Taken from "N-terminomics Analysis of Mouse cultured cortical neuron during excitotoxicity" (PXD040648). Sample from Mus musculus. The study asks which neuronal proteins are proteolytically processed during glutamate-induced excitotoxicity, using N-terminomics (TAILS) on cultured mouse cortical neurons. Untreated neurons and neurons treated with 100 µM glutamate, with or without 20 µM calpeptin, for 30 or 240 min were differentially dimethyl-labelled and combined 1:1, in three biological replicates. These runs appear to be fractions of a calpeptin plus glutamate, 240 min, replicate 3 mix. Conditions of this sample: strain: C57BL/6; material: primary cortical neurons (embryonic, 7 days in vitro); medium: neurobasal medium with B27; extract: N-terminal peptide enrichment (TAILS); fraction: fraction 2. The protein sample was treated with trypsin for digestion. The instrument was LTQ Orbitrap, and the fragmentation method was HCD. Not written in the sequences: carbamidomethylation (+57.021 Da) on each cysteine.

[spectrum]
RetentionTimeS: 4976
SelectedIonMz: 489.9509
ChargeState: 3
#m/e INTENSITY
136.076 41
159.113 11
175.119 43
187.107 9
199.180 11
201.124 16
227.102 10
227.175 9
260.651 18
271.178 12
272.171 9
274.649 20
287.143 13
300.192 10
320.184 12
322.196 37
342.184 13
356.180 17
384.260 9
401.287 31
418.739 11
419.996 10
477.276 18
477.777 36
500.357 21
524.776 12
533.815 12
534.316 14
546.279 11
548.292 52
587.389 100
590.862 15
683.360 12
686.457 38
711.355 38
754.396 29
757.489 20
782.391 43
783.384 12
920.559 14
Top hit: [+28.0313]-RHPEYAVSVLLR 90%
Mods: dimethylation on the N-terminus; Monoisotopic mass: 1466.8358 Da; Precursor error: -3.3 ppm; From protein: Albumin (ALB, P02769); Protein positions: 360-371; Precursor neutral mass: 1466.831 Da; Residues the ladder does not order: R1-H2, P3-E4
Peak labels:
136.076 → Imm-Y
159.113 → int VS-CO
175.119 → y1
187.107 → int VS
199.180 → int LL-CO
201.124 → b3-H2O(2+)
227.102 → int PE
227.175 → int LL
271.178 → y2-NH3
274.649 → b4(2+)
300.192 → int SVL
322.196 → b2
356.180 → b5(2+)
384.260 → y3-NH3
401.287 → y3
500.357 → y4
548.292 → b4
587.389 → y5
683.360 → a5
686.457 → y6
711.355 → b5
754.396 → a6
757.489 → y7
782.391 → b6
920.559 → y8